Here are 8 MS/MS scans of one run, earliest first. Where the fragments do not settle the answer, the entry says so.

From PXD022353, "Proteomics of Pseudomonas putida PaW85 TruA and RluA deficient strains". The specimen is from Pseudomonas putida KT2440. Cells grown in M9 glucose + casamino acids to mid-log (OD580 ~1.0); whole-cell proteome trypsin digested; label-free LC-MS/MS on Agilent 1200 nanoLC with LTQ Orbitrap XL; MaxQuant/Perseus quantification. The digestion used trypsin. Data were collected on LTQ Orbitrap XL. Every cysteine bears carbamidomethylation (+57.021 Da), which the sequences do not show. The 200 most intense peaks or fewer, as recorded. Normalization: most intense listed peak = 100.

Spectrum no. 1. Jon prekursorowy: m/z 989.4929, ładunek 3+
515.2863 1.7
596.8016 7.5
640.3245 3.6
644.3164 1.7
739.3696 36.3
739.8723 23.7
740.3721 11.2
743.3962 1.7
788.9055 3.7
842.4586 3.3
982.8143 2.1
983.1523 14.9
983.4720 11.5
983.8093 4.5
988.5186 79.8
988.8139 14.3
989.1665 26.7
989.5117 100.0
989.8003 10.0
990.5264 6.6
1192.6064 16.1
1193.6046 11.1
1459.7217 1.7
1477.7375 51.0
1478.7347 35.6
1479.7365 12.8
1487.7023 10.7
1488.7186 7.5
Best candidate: EGTKVEVVEDSSQVPTSPGQHLQGQEAK picked at isotope +2 [highly likely, 90%]
Monoisotopic mass: 2963.4472 Da
Precursor neutral mass: 2965.457 Da (M+2 peak)
Order not fixed by the main ion series: E1-V5, E9-Q13, P15-T16, P18-K28
Annotation: 1192.6064 (y(11)) | 596.8016 (y(11)^2) | 640.3245 (y(12)^2) | 1477.7375 (y(14)) | 739.3696 (y(14)^2) | 788.9055 (y(15)^2) | 515.2863 (b(5)) | 644.3164 (b(6)) | 743.3962 (b(7)) | 842.4586 (b(8)) | 1487.7023 (b(14)) | 1459.7217 (y(14)-18) | 982.8143 (p-18^3) | 983.1523 (p-17^3) | 988.8139 (p^3) | 739.8723 (y(14)^2 isotope) | 740.3721 (y(14)^2 2nd isotope) | 1193.6046 (y(11) isotope) | 1478.7347 (y(14) isotope) | 1479.7365 (y(14) 2nd isotope)

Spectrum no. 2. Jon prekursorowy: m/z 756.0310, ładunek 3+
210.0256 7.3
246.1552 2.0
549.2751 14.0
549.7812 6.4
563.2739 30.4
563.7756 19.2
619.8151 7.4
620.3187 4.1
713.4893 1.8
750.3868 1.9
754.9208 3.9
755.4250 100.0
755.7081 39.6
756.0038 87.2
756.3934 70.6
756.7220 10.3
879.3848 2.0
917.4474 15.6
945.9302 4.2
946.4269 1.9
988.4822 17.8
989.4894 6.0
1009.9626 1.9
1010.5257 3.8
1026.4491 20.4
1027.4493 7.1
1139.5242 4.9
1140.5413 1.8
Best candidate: VRGFVQDDAHIFCTEDQVK picked at isotope +2 [highly likely, 90%]
Monoisotopic mass: 2263.0692 Da
Precursor neutral mass: 2265.071 Da (M+2 peak)
Order not fixed by the main ion series: V1-D8, C13-D16, V18-K19
Annotation: 879.3848 (y(7)) | 1026.4491 (y(8)) | 1139.5242 (y(9)) | 917.4474 (b(8)) | 988.4822 (b(9)) | 563.2739 (b(10)^2) | 619.8151 (b(11)^2) | 945.9302 (b(16)^2) | 1009.9626 (b(17)^2) | 563.7756 (b(10)^2 isotope) | 620.3187 (b(11)^2 isotope) | 946.4269 (b(16)^2 isotope) | 989.4894 (b(9) isotope) | 1027.4493 (y(8) isotope)

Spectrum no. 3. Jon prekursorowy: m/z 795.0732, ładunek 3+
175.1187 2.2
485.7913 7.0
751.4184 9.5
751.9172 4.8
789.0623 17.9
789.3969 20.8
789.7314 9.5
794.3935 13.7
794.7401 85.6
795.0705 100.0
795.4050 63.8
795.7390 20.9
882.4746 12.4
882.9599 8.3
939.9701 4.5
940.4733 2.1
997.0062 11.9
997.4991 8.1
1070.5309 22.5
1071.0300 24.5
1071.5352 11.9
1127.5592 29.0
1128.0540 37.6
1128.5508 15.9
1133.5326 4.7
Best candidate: KNFNDFDLTTTDRNELAVLR picked at isotope +1 [more likely than not, 80%] / KNFNDFDLTTTERNDLAVLR picked at isotope +1 [less likely, 5%]
The fragments do not clearly separate these candidates.
Precursor neutral mass: 2382.198 Da (M+1 peak)
Annotation, assuming the first: 175.1187 (y(1)) | 485.7913 (y(8)^2) | 751.4184 (y(13)^2) | 882.4746 (y(15)^2) | 939.9701 (y(16)^2) | 997.0062 (y(17)^2) | 1070.5309 (y(18)^2) | 1127.5592 (y(19)^2) | 789.0623 (p-17^3) | 794.7401 (p^3) | 751.9172 (y(13)^2 isotope) | 789.3969 (p-17^3 isotope) | 789.7314 (p-17^3 2nd isotope) | 795.0705 (p^3 isotope) | 795.4050 (p^3 2nd isotope) | 795.7390 (p^3 3rd isotope) | 940.4733 (y(16)^2 isotope) | 997.4991 (y(17)^2 isotope) | 1071.0300 (y(18)^2 isotope) | 1071.5352 (y(18)^2 2nd isotope) | 1128.0540 (y(19)^2 isotope) | 1128.5508 (y(19)^2 2nd isotope)

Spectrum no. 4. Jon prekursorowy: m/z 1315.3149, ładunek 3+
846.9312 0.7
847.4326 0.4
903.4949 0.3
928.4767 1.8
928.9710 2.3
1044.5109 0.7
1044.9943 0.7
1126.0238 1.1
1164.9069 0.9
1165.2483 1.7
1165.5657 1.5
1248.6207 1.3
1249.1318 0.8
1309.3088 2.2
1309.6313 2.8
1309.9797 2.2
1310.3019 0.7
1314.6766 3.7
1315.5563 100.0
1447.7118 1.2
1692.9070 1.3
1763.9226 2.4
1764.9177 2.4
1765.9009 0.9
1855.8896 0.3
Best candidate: MKQTQYVAREPDAHGFIDYPQQEHAVWNTLITR picked at isotope +1 [about even, 55%]
Precursor neutral mass: 3942.923 Da (M+1 peak)
Annotation: 903.4949 (y(7)) | 1692.9070 (y(14)) | 846.9312 (y(14)^2) | 928.4767 (y(15)^2) | 1248.6207 (y(21)^2) | 1447.7118 (b(12)) | 1044.5109 (b(18)^2) | 1126.0238 (b(19)^2) | 1165.5657 (b(20)-18^2) | 1309.3088 (p-17^3) | 847.4326 (y(14)^2 isotope) | 928.9710 (y(15)^2 isotope) | 1249.1318 (y(21)^2 isotope)

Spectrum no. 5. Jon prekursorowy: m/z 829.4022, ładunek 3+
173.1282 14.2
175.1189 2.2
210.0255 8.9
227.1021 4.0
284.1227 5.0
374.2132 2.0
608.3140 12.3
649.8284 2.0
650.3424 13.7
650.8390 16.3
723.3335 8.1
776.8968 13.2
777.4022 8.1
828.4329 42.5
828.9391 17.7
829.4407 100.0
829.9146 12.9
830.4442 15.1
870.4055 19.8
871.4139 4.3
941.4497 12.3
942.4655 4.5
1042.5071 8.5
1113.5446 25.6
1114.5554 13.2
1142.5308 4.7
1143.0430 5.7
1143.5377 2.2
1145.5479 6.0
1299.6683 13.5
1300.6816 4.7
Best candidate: TVQDIAREEAPEGFAFDYAGAAR picked at isotope +2 [highly likely, 90%]
Monoisotopic mass: 2483.1717 Da
Precursor neutral mass: 2485.185 Da (M+2 peak)
Order not fixed by the main ion series: T1-V2, Q3-E9, P11-E12, G13-F14, Y18-A19, G20-A22
Annotation: 175.1189 (y(1)) | 374.2132 (y(4)) | 608.3140 (y(6)) | 723.3335 (y(7)) | 870.4055 (y(8)) | 941.4497 (y(9)) | 1145.5479 (y(11)) | 1142.5308 (y(21)^2) | 1042.5071 (b(9)) | 1113.5446 (b(10)) | 173.1282 (a(2)) | 227.1021 (internal PE) | 284.1227 (internal PEG) | 871.4139 (y(8) isotope) | 1114.5554 (b(10) isotope)

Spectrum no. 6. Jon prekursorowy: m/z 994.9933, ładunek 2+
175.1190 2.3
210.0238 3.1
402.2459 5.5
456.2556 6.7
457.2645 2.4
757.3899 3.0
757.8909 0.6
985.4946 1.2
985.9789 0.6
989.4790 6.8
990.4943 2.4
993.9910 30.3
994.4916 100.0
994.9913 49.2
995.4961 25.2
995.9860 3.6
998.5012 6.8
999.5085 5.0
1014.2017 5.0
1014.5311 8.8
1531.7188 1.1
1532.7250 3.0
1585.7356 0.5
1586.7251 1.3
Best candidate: ARIDQWIDWQASDLNR picked at isotope +2 [highly likely, 90%]
Monoisotopic mass: 1985.9708 Da
Precursor neutral mass: 1987.972 Da (M+2 peak)
Order not fixed by the main ion series: A1-D4, Q5-D8, W9-D13, L14-N15
Annotation: 175.1190 (y(1)) | 402.2459 (y(3)) | 989.4790 (y(8)) | 1531.7188 (y(12)) | 456.2556 (b(4)) | 998.5012 (b(8)) | 1585.7356 (b(13)) | 993.9910 (p^2) | 994.4916 (p^2 isotope) | 994.9913 (p^2 2nd isotope) | 995.4961 (p^2 3rd isotope) | 999.5085 (b(8) isotope) | 1532.7250 (y(12) isotope)

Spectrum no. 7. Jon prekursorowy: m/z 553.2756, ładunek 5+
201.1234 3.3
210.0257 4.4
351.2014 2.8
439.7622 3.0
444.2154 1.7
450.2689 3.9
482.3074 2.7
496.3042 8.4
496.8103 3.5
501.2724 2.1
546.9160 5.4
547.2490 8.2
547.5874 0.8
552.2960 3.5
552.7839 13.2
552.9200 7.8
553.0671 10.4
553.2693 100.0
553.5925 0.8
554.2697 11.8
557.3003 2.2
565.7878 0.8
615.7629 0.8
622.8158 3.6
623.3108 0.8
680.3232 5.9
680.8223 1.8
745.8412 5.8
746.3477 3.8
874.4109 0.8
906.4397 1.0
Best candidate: SREALQESLSAVMDNEADELELRR picked at isotope +1 [highly likely, 90%]
Monoisotopic mass: 2760.3348 Da
Precursor neutral mass: 2761.342 Da (M+1 peak)
Order not fixed by the main ion series: S1-A4, Q6-L9, S10-V12, A17-R24
Annotation: 501.2724 (y(8)^2) | 565.7878 (y(9)^2) | 622.8158 (y(10)^2) | 680.3232 (y(11)^2) | 745.8412 (y(12)^2) | 874.4109 (y(15)^2) | 444.2154 (b(4)) | 557.3003 (b(5)) | 553.0671 (p^5) | 553.2693 (p^5 isotope) | 680.8223 (y(11)^2 isotope) | 746.3477 (y(12)^2 isotope)

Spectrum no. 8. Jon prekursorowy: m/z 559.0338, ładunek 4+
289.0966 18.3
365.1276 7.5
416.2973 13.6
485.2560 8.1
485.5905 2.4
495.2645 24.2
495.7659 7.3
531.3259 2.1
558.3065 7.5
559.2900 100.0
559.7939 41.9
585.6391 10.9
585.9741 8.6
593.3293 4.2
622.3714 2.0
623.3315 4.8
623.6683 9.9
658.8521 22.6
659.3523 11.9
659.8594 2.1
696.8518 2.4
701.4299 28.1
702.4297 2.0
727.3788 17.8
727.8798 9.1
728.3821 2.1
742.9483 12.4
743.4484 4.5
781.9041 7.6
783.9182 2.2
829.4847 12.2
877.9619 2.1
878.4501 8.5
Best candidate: CGFLGMLHMEIIQERLER picked at isotope +1 [highly likely, 90%]
Monoisotopic mass: 2231.1013 Da
Precursor neutral mass: 2232.106 Da (M+1 peak)
Order not fixed by the main ion series: C1-F3, G5-M6, E10-R18
Annotation: 593.3293 (y(9)^2) | 658.8521 (y(10)^2) | 727.3788 (y(11)^2) | 485.2560 (y(11)^3) | 783.9182 (y(12)^2) | 877.9619 (y(14)^2) | 585.6391 (y(14)^3) | 623.3315 (y(15)^3) | 365.1276 (b(3)) | 485.5905 (y(11)^3 isotope) | 585.9741 (y(14)^3 isotope) | 623.6683 (y(15)^3 isotope) | 659.3523 (y(10)^2 isotope) | 659.8594 (y(10)^2 2nd isotope) | 727.8798 (y(11)^2 isotope) | 728.3821 (y(11)^2 2nd isotope)